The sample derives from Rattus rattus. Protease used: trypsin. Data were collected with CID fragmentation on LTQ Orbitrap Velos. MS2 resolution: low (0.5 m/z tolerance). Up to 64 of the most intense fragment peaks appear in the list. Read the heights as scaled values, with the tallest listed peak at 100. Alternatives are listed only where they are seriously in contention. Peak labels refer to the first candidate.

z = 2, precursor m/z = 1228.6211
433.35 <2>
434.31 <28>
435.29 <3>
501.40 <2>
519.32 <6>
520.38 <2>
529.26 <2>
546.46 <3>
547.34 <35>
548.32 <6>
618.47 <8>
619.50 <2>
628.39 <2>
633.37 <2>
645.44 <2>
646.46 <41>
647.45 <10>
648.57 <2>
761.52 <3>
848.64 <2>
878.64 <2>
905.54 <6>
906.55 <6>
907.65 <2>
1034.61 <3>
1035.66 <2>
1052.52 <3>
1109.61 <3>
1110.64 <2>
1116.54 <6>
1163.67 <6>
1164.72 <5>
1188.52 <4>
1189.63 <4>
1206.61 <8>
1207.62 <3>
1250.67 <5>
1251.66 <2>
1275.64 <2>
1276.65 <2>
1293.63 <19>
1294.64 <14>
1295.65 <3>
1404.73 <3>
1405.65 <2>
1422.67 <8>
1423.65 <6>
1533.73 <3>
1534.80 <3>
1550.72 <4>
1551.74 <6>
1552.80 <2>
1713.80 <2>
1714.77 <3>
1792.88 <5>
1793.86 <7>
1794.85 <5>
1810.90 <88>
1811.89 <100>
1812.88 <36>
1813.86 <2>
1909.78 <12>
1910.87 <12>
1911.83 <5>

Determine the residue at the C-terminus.
Arginine, written R.

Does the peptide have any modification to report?
Yes; an iTRAQ 8-plex tag on the N-terminus.

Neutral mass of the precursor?
The m/z less the proton mass (1.00728), all multiplied by 2, is 2455.228 Da.

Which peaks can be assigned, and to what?
633.37 is y6, 761.52 is y8, 905.54 is y10, 1052.52 is y11, 1109.61 is y12, 1206.61 is y13, 1293.63 is y14, 1422.67 is y15, 1550.72 is y16, 1713.80 is y17, 1810.90 is y18, 1909.78 is y19, 434.31 is b1, 547.34 is b2, 646.46 is b3, 906.55 is b5, 1034.61 is b6, 1163.67 is b7, 1250.67 is b8, 1551.74 is b11, 1188.52 is y13-H2O, 1189.63 is y13-NH3, 1275.64 is y14-H2O, 1276.65 is y14-NH3, 1792.88 is y18-H2O, 1793.86 is y18-NH3, 529.26 is b2-H2O, 628.39 is b3-H2O, 1534.80 is b11-NH3, 519.32 is a2, 618.47 is a3, 435.29 is b1+i, 548.32 is b2+i, 907.65 is b5+i, 1035.66 is b6+i, 1110.64 is y12+i, 1164.72 is b7+i, 1207.62 is y13+i, 1251.66 is b8+i, 1294.64 is y14+i, 1423.65 is y15+i, 1552.80 is b11+i, 1794.85 is y18-NH3+i, 1811.89 is y18+i, 1910.87 is y19+i

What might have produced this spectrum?
#1 (+304.21)-EIVPYQESPGFGSGAGQSVSR	0.99

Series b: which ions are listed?
b1, b2, b3, b5, b6, b7, b8 and b11.

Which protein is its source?
Crystallin beta-gamma domain containing 3 (Crybg3, M0RDY6, Rattus norvegicus), residues 1376 to 1396.

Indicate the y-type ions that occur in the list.
y6, y8, y10, y11, y12, y13, y14, y15, y16, y17, y18 and y19.

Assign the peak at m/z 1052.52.
m/z: 1052.52 | Ion: y11 | Description: the last 11 residues (FGSGAGQSVSR), charge 1+